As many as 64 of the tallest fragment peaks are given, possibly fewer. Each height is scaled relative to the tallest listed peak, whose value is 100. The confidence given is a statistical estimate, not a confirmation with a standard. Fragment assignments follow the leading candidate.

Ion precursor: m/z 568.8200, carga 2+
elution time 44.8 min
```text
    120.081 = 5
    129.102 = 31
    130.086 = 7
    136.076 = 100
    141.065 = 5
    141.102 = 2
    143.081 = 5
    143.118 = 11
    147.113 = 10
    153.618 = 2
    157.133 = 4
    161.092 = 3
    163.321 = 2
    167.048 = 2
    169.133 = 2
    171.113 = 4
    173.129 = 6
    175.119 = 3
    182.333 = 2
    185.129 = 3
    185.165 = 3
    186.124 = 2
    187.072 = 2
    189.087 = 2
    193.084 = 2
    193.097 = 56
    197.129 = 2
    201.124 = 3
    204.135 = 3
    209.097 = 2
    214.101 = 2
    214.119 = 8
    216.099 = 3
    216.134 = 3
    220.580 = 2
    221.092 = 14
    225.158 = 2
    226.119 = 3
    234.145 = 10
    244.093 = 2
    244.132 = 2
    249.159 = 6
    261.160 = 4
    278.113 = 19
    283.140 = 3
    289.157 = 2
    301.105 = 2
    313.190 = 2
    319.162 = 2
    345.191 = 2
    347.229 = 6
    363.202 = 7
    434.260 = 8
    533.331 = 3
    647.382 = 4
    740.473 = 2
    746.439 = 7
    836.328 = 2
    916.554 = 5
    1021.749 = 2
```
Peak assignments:
* 129.102 = y1-H2O
* 130.086 = y1-NH3
* 136.076 = immonium Y
* 143.118 = int. GL-CO
* 147.113 = y1
* 171.113 = int. GL
* 173.129 = int. SL-CO
* 186.124 = int. VN-CO
* 193.097 = a2
* 201.124 = int. SL
* 214.119 = int. VN
* 216.134 = y2-H2O
* 221.092 = b2
* 234.145 = y2
* 278.113 = b3
* 313.190 = int. VNV
* 347.229 = y3
* 434.260 = y4
* 533.331 = y5
* 647.382 = y6
* 746.439 = y7
* 916.554 = y9
Ranked matches:
1. GYGLVNVSLSK (prob. 0.99)
Mods: none | Precursor error: +1.5 ppm | Bonds covered: 9 of 10 | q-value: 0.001 | Observed mass: 1135.625 Da | Residues the ladder does not order: G1-Y2

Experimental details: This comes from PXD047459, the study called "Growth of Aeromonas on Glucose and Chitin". Species listed for the study: Aeromonas bestiarum and Aeromonas rivuli. The sample: strain: DSM 13956; material: culture supernatant (secretome); medium: M9 minimal medium with amorphous chitin 0.5 g/L. Proteins were digested with trypsin. Which instrument and fragmentation? Q Exactive HF and HCD.